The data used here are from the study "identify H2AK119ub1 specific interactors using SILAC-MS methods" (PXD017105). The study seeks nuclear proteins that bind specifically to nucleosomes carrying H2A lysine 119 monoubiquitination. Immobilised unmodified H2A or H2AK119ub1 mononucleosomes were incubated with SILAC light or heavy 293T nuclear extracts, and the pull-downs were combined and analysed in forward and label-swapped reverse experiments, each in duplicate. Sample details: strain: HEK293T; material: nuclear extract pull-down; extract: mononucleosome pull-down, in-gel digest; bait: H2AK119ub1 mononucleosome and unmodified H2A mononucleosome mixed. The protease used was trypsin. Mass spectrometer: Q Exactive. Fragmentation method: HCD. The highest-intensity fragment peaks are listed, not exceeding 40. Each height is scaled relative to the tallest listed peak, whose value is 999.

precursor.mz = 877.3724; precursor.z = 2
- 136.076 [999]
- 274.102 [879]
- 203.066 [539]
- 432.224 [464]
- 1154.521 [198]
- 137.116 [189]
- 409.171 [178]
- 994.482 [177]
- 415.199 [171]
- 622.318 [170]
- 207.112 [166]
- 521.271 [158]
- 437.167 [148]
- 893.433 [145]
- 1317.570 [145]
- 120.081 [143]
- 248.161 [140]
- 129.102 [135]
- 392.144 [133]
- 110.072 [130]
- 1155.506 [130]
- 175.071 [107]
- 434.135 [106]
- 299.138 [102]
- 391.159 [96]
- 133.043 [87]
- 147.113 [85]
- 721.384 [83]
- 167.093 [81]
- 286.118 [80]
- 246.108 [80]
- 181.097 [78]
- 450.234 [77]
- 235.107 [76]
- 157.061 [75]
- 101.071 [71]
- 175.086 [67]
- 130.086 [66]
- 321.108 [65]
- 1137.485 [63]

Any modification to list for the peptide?
The answer is yes: carbamidomethylation on C6 and oxidation on W13.

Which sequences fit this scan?
SDAYYC(+57.02)TGDVTAW(+15.99)TK
Confidence: highly likely

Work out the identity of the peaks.
147.113 y1 | 248.161 y2 | 450.234 y3 | 521.271 y4 | 622.318 y5 | 721.384 y6 | 893.433 y8 | 994.482 y9 | 1154.521 y10 | 1317.570 y11 | 203.066 b2 | 274.102 b3 | 437.167 b4 | 129.102 y1-H2O | 130.086 y1-NH3 | 432.224 y3-H2O | 1137.485 y10-NH3 | 175.071 a2 | 246.108 a3 | 409.171 a4 | 207.112 int AY-CO | 235.107 int AY | 434.135 int C(+57.02)TGD | 133.043 immonium C(cam) | 136.076 immonium Y

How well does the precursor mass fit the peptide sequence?
That is an error of +0.1 ppm, since the calculated m/z is 877.3723.

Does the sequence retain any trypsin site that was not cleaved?
No missed cleavages.

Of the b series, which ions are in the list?
b2, b3 and b4.